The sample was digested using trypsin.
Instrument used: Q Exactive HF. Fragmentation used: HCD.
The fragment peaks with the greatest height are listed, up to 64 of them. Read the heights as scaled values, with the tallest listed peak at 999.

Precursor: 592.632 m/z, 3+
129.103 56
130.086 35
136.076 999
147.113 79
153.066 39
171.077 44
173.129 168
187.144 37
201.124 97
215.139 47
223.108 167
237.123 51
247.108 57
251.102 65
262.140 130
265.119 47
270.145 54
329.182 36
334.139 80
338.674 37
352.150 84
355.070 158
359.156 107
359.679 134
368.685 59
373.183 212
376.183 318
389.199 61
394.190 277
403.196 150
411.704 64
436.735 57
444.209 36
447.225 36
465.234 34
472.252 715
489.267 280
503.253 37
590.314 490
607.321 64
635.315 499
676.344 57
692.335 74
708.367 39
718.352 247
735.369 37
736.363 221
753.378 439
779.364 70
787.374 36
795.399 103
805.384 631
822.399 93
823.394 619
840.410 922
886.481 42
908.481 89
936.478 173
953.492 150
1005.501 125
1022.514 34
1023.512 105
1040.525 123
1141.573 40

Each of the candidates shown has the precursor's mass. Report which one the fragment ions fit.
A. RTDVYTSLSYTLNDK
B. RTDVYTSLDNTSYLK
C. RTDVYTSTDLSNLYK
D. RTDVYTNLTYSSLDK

Candidate A.

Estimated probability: 99%
Matched peaks:
136.08  imm(Y)
840.41  y7
472.25  b4
805.38  b7-H2O
823.39  b7
635.32  b5
590.31  y5
753.38  y6
376.18  y3
489.27  y4
718.35  b6-H2O
736.36  b6
373.18  b3
936.48  b8
173.13  int. SL-CO
223.11  int. SY-CO
953.49  y8
403.20  b7-H2O 2+
359.68  b6-H2O 2+
262.14  y2
1005.50  b9-H2O
1040.53  y9
359.16  y3-NH3
1023.51  b9
795.40  a7
201.12  int. SL
822.40  y7-H2O
908.48  a8
352.15  int. YTS
334.14  int. YTS-H2O
147.11  y1
251.10  int. SY
411.70  y7-H2O 2+
607.32  a5
368.69  b6 2+
247.11  int. YT-H2O
129.10  y1-H2O
237.12  int. YT-CO
215.14  int. TL
265.12  int. YT
1141.57  y10
708.37  a6
735.37  y6-H2O
503.25  b9-H2O 2+
187.14  int. TL-CO
329.18  int. TLN
444.21  int. TLND
130.09  y1-NH3
1022.51  y9-H2O
465.23  int. YTSL